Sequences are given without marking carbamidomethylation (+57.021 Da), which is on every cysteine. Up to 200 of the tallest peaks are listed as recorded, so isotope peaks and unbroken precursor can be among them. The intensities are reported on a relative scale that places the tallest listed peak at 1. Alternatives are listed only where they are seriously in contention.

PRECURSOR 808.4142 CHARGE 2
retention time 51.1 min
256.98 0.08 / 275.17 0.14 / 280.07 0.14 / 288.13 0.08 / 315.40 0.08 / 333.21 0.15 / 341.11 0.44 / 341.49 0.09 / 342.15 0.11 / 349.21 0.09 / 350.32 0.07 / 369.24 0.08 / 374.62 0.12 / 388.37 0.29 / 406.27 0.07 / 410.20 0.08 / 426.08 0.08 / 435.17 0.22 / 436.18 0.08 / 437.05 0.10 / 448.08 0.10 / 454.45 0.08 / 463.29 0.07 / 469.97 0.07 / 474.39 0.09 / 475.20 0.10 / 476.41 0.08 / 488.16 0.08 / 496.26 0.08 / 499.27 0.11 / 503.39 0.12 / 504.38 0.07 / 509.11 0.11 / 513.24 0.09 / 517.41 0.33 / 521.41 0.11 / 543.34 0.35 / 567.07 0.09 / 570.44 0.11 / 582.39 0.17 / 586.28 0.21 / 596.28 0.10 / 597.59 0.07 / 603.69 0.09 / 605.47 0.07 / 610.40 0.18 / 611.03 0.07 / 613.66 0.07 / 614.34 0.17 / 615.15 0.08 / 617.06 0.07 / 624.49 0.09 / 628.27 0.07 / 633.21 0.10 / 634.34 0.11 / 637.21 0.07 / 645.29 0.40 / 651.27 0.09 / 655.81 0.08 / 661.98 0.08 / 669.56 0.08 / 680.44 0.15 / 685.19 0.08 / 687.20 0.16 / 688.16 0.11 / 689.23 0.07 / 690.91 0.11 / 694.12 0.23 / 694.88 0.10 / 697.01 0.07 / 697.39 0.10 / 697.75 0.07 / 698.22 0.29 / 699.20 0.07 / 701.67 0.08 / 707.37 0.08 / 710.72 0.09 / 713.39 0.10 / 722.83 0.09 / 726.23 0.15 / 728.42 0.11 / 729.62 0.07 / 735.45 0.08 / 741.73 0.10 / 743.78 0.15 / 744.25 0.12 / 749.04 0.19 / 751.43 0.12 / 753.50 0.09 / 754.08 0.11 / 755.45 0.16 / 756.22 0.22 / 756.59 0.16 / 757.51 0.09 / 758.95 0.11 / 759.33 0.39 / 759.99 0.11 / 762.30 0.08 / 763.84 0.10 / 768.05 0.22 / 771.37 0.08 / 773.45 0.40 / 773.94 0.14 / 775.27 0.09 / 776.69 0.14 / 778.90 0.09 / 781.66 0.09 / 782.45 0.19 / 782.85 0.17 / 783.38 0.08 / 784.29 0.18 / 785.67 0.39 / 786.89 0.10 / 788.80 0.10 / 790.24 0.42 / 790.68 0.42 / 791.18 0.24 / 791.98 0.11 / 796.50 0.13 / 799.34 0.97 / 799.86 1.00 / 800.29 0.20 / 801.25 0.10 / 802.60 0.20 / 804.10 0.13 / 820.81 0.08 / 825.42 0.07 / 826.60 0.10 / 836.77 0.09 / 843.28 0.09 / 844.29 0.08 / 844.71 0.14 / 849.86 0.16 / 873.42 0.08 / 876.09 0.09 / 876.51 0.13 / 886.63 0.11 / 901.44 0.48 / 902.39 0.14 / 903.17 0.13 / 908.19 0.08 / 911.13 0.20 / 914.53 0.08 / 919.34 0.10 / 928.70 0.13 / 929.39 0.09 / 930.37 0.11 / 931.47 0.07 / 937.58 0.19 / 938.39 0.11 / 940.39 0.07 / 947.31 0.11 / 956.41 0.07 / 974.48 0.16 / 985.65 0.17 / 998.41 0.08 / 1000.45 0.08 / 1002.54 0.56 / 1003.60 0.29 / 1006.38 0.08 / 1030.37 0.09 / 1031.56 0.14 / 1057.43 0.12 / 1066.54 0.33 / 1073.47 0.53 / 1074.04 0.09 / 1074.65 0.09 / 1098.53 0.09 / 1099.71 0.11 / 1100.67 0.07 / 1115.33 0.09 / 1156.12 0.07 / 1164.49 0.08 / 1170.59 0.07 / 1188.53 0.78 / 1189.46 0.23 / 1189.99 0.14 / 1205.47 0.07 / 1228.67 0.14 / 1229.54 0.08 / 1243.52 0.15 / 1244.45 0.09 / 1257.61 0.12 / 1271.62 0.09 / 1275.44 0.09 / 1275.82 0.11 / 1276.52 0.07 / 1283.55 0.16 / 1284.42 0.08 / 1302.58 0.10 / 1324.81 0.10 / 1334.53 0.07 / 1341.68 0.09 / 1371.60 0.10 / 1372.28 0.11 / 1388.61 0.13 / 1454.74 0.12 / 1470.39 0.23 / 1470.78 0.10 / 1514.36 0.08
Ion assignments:
  275.17 y2
  388.37 y3
  410.20 b4-H2O
  517.41 y4
  543.34 b5
  596.28 b6-H2O
  614.34 b6
  615.15 b6 13C
  628.27 y5-NH3
  645.29 y5
  697.39 b7-H2O
  773.45 y6
  799.86 precursor-H2O²⁺
  825.42 b8-H2O
  901.44 y7
  902.39 y7 13C
  1002.54 y8
  1003.60 y8 13C
  1073.47 y9
  1170.59 y10-H2O
  1188.53 y10
  1189.46 y10 13C
  1228.67 b11
  1229.54 b11 13C
  1341.68 b12
  1388.61 y12
Likeliest peptide: LNSLDATQQQELQK
Confidence: 0.99
Mods: none | Precursor error: -4.6 ppm | Matched intensity: 25% | Backbone bonds with an ion: 10 of 13 | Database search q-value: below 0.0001 | Organism: Prymnesium parvum

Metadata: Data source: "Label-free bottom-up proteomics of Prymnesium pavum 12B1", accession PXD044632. Sampled organism(s): Prymnesium parvum. The sample: strain: 12B1; material: lyophilized cell pellet; extract: tryptic peptides (urea/SDS lysate). For digestion, trypsin was used. Mass spectrometer Orbitrap Fusion, fragmentation CID. Fragment masses are of low resolution, good to about 0.5 m/z.